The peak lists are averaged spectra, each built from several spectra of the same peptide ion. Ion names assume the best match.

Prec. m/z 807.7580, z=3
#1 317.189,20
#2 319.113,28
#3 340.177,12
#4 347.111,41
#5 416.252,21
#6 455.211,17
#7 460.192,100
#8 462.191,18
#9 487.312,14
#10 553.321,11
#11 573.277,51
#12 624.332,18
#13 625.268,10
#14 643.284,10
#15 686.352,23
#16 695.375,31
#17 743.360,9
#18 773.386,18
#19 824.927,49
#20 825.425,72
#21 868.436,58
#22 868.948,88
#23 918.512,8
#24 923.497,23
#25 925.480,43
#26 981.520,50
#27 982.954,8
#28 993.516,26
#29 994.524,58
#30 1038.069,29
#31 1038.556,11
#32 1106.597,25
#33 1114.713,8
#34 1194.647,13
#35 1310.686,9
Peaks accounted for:
317.19 → y3+
319.11 → a2+
340.18 → int PEL
347.11 → b2+
416.25 → y4+
455.21 → int PELD
460.19 → b3+
553.32 → y5+
573.28 → b4+
624.33 → y6+
686.35 → b5+
695.38 → y7+
773.39 → b6+
824.93 → y16++
825.43 → y16++ iso1
868.44 → y17++
868.95 → y17++ iso1
923.50 → y9+
981.52 → y19++
994.52 → y10+
1038.07 → y20++
1038.56 → y20++ iso1
1194.65 → y12+
Possible peptides:
#1 C[Carbamidomethyl]WLLLSPELDTVADLAAHVAAR [0.99]
Formula: C108H173N29O32S
Theoretical neutral mass: 2420.2522 Da
Explained intensity: 82%
Stretches of unproven order: C1-W2, P7-D10, T11-V12, D14-L15, A20-R22

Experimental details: The sample analysed here came from Zea mays. Fragmented using CID.